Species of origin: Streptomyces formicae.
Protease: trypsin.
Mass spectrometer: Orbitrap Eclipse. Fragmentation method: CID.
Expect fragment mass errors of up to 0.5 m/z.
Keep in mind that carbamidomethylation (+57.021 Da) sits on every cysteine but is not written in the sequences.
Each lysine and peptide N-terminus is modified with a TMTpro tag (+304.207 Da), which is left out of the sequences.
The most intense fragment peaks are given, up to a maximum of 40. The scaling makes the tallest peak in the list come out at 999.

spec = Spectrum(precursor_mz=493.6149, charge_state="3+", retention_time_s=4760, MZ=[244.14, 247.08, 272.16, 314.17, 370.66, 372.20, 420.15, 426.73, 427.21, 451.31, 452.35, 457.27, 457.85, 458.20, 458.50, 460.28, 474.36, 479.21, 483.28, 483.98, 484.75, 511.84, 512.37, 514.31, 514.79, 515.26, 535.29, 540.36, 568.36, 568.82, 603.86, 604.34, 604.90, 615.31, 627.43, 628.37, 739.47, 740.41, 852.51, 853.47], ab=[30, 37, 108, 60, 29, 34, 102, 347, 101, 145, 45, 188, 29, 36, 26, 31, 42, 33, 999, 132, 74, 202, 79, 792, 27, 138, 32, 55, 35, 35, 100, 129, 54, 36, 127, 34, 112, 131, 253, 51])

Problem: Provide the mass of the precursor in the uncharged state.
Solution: 1477.823 Da, obtained as 3 × (m/z − 1.00728).

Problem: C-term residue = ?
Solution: Arginine (R).

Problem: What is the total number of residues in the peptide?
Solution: Residues: 11.

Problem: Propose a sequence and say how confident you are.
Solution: TAFDLLGGQPR, probability 99%

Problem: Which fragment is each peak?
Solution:
y2	272.16
y6(2+)	314.17
b5(2+)	426.73
y4	457.27
b6-H2O(2+)	474.36
b6(2+)	483.28
b7(2+)	511.84
y5	514.31
b8(2+)	540.36
b9(2+)	604.34
y6	627.43
y6 iso1	628.37
b4	739.47
y7	740.41
b5	852.51
b5 iso1	853.47

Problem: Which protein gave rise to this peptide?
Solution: Homoserine kinase (thrB, A0A291QFV4), residues 74 to 84.

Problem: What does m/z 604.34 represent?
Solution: m/z 604.34 = b9(2+); the first 9 residues (TAFDLLGGQ), charge 2+.

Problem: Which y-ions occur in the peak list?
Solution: y2, y4, y5, y6 and y7.